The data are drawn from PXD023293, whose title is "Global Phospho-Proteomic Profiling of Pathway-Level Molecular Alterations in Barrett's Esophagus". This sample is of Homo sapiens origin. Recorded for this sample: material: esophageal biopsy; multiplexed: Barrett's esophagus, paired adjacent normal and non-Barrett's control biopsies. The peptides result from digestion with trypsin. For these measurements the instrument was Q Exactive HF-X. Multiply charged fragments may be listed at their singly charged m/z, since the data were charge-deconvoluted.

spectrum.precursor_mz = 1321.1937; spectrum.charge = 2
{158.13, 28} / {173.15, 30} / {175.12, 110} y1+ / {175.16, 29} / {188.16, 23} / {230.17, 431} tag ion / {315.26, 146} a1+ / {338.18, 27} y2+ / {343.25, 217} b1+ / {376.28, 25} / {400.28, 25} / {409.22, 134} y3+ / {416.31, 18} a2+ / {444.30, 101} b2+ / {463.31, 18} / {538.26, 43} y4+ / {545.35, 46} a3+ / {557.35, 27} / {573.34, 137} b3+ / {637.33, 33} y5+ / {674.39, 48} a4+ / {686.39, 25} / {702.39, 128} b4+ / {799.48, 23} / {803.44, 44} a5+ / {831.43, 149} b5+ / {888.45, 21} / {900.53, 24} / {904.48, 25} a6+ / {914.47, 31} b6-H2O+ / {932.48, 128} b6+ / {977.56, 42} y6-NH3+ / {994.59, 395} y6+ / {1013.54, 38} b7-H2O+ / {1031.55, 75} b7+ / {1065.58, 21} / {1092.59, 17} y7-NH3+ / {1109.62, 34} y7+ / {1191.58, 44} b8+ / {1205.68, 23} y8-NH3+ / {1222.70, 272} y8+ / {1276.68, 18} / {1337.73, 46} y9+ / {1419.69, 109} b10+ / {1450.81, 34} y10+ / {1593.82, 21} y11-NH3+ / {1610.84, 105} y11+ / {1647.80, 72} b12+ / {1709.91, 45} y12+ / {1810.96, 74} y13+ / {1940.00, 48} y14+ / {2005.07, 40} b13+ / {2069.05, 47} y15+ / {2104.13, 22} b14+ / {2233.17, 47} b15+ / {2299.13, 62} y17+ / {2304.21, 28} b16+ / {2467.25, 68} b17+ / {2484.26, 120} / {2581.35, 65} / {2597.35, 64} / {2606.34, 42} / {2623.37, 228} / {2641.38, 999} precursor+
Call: (+229.16)-LTEEETVC(+57.02)LDLDK(+229.16)VEAYR - confident
Elemental formula: C109[13C]8H191N25[15N]2O39S
Theoretical neutral mass: 2640.3722 Da
Error: +0.2 ppm
Share of listed intensity explained: 85%
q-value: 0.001
Precursor neutral mass: 2640.373 Da
Order taken from the database: none